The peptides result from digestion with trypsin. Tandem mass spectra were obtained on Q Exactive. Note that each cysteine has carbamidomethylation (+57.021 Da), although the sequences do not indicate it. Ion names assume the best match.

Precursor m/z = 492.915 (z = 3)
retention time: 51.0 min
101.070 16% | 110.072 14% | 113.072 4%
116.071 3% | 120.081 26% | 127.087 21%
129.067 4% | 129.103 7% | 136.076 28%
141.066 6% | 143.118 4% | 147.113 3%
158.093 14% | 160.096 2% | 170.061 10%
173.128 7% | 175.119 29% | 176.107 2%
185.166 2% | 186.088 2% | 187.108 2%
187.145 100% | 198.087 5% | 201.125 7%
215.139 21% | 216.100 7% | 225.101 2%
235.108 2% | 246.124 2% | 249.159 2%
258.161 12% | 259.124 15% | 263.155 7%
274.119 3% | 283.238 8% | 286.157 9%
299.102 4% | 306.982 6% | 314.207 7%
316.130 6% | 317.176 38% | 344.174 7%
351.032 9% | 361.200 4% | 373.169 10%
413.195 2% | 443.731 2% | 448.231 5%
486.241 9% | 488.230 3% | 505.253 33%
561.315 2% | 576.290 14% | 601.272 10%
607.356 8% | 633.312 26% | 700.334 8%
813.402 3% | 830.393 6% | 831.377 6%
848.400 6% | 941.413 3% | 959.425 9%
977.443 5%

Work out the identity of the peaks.
y1 +R = 175.119; y2 +W = 361.200; y3 +S = 448.231; y4 +G = 505.253; y5 +A = 576.290; y6 +G = 633.312; y8 +NT = 848.400; y9 +E = 977.443; b2 +TI = 215.139; b3 +V = 314.207; y1-NH3 = 158.093; y2-NH3 = 344.174; y4-NH3 = 488.230; y8-H2O = 830.393; y8-NH3 = 831.377; a2 = 187.145; internal GA-CO = 101.070; internal GA = 129.067; internal GAG = 186.088; internal NT-H2O = 198.087; internal NT = 216.100; internal SW-CO = 246.124; internal VW-CO = 258.161; internal SW = 274.119; internal VW = 286.157; internal WE = 316.130

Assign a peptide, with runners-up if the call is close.
TIVWENTGAGSWR - very high

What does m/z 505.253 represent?
The ion at m/z 505.253 is y4, corresponding to the last 4 residues (GSWR), charge 1+.

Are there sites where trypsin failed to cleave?
Zero missed sites.

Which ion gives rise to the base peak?
m/z 187.145 is due to a2, that is, the first 2 residues (TI), charge 1+, minus CO.

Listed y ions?
y1, y2, y3, y4, y5, y6, y8 and y9.